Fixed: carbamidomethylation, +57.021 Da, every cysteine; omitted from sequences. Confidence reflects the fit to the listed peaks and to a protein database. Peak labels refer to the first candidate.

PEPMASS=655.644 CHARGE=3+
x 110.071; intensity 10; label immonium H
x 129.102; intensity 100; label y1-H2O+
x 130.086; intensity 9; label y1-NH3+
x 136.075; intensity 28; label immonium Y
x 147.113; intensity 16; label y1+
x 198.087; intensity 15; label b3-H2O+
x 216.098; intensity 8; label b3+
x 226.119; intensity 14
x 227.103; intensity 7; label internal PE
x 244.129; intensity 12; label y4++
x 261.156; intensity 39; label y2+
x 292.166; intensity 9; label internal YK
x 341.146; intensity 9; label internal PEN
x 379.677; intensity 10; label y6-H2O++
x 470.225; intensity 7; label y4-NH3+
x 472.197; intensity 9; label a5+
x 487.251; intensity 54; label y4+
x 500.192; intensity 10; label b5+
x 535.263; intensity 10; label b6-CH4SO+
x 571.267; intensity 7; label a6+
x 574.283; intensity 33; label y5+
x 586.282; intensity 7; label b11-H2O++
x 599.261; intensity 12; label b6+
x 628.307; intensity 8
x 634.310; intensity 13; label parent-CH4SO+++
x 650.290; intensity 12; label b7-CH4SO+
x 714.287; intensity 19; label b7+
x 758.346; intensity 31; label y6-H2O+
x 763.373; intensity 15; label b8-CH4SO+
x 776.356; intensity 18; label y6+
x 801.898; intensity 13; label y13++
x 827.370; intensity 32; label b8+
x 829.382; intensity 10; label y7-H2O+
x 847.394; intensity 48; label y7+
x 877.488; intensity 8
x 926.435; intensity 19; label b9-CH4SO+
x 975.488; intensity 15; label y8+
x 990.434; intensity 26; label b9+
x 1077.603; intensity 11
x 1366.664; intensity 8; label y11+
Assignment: GSAM(+15.99)HVDLYKAW(+15.99)SPENK (90%)
Mods: oxidation on M4 and oxidation on W12
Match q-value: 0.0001
Precursor neutral mass: 1963.910 Da

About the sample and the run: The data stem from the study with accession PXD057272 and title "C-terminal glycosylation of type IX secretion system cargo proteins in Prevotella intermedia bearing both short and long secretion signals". Source species: Prevotella intermedia ATCC 25611 = DSM 20706. Sample conditions: strain: ATCC 25611; medium: brain-heart infusion and tryptic soy broth with hemin, vitamin K and cysteine; time: 24 h growth. Digest: trypsin. Tandem mass spectra were obtained on Orbitrap Fusion Lumos.